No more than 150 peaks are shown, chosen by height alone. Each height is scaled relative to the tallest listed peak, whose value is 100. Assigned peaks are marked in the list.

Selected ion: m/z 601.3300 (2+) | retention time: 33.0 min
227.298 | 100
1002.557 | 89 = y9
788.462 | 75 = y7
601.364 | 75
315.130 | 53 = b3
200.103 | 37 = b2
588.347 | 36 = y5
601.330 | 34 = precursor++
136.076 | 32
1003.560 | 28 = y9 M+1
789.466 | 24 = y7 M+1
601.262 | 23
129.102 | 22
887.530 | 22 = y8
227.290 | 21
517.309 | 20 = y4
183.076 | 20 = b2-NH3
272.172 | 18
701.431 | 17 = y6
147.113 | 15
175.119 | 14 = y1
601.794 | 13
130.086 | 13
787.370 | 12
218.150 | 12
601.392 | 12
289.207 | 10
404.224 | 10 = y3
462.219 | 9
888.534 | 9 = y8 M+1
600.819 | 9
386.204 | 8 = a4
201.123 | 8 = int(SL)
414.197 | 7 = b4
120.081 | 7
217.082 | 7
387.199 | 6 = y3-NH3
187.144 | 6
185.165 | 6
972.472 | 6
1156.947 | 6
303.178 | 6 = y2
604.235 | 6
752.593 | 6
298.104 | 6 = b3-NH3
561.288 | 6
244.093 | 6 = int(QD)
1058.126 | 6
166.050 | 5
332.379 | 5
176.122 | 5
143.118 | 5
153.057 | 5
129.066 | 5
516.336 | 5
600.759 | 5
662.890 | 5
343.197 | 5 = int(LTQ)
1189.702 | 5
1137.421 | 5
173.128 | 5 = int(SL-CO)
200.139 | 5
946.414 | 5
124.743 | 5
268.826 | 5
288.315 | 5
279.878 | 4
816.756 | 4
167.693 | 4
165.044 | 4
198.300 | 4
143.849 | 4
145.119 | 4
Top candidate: AQDVSLALTQR
Probability correct: 99%
Modifications: none | Elemental formula: C50H88N16O18 | Calculated mass: 1200.6463 Da | Matched intensity: 49% | Cleavages seen: 9 of 10 | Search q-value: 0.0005 | Source protein: Collagen alpha-3(VI) chain (COL6A3, P12111) | Location: 1759-1769 | Organism: Homo sapiens | Neutral mass: 1200.645 Da | Cleavage: one end was not made by the enzyme

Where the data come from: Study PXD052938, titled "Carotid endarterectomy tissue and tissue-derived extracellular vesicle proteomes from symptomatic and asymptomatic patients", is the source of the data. The sample material stems from Homo sapiens. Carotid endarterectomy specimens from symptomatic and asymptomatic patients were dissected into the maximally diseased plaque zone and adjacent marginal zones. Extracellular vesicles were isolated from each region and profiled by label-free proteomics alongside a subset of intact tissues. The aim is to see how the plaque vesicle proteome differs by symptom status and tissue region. Enzyme used for proteolysis: trypsin. Instrument: Orbitrap Exploris 480; fragmentation: HCD.